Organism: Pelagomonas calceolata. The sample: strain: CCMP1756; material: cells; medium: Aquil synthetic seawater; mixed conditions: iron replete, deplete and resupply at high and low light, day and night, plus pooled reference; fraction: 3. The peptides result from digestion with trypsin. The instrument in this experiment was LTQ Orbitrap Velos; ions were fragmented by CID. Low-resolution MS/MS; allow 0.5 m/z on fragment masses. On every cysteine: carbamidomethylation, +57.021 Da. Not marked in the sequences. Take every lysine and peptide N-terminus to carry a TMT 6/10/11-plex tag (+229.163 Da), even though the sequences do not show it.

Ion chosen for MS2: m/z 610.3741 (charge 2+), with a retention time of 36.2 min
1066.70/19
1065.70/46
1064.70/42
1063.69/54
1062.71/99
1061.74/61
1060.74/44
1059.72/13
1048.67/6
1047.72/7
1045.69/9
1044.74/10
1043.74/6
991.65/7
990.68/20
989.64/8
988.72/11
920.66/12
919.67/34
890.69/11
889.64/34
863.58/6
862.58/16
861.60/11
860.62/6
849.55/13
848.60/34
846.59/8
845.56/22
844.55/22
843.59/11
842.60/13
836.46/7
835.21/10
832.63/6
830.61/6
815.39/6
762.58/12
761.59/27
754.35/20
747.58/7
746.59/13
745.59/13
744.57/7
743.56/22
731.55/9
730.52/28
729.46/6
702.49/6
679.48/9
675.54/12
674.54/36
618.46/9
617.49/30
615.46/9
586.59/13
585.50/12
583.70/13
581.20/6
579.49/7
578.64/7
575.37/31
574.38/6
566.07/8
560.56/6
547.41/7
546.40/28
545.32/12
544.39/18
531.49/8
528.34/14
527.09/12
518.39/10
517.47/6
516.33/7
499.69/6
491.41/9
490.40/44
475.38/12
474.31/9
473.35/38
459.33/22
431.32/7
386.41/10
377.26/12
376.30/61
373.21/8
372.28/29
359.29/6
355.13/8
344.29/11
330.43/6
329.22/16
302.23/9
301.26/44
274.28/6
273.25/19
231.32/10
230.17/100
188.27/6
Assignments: y1 (376.30), y2 (490.40), y4 (674.54), y5 (761.59), y6 (848.60), y7 (919.67), b1 (301.26), b2 (372.28), b3 (459.33), b4 (546.40), b5 (617.49), b6 (730.52), b7 (844.55), y1-NH3 (359.29), y2-NH3 (473.35), y3-H2O (585.50), y5-H2O (743.56), y6-H2O (830.61), b4-H2O (528.34), a1 (273.25), a2 (344.29), a3 (431.32), a4 (518.39), a6 (702.49), b2 isotope (373.21), y1 isotope (377.26), y2-NH3 isotope (474.31), y2 isotope (491.41), b4 isotope (547.41), b5 isotope (618.46), y4 isotope (675.54), b6 isotope (731.55), y5 isotope (762.58), y6 isotope (849.55), y7 isotope (920.66)
Putative IDs:
1. AASSALNK	99%
Mods: only the fixed ones
Calculated mass: 1218.7338 Da
Bond coverage: 7 of 7
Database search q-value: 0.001
Neutral mass: 1218.734 Da
Order not fixed by the main ion series: none